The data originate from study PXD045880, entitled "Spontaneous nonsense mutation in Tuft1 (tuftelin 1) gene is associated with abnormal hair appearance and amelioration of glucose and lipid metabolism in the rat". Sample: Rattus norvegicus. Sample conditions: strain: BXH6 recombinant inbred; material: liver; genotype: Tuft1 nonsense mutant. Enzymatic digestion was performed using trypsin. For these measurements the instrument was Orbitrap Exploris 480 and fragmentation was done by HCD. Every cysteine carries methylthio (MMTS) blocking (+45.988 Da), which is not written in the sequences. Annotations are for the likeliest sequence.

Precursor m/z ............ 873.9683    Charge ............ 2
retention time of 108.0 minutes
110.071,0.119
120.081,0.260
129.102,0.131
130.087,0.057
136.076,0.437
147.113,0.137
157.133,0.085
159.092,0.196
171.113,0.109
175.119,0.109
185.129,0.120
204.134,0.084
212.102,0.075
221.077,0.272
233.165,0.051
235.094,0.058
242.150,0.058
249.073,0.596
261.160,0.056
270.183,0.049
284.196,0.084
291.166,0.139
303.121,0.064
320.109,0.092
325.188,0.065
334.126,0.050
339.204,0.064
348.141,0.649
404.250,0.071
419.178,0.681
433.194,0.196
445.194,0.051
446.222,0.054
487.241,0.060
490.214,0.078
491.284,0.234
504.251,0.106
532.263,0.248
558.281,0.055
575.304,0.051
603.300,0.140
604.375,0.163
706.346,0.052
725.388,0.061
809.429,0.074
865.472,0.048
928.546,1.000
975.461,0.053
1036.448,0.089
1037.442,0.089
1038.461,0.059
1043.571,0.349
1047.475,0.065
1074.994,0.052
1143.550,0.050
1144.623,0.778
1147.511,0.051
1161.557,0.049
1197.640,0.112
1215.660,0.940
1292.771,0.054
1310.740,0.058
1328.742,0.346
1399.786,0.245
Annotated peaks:
ion	m/z
y1-H2O	129.102
y1-NH3	130.087
y1	147.113
int. AL-CO	157.133
int. VA	171.113
int. AL	185.129
y2	204.134
int. PN	212.102
a2	221.077
b2	249.073
int. VVA	270.183
int. VAL	284.196
y3	291.166
int. PNI	325.188
b3	348.141
y4	404.250
b4	419.178
y5	491.284
b5	532.263
a6	575.304
b6	603.300
y9	928.546
y10	1043.571
b11	1143.550
y11	1144.623
y12-H2O	1197.640
y12	1215.660
y13-H2O	1310.740
y13	1328.742
y14	1399.786
Match: CVVALATDPNILSLSGK
Confidence in the match: fairly high, 90%
Intensity explained: 72%
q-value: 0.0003
Protein: Dehydrogenase/reductase SDR family member 1 (Dhrs1, F7F1T8)
Order not shown by the fragments: C1-V2, P9-I11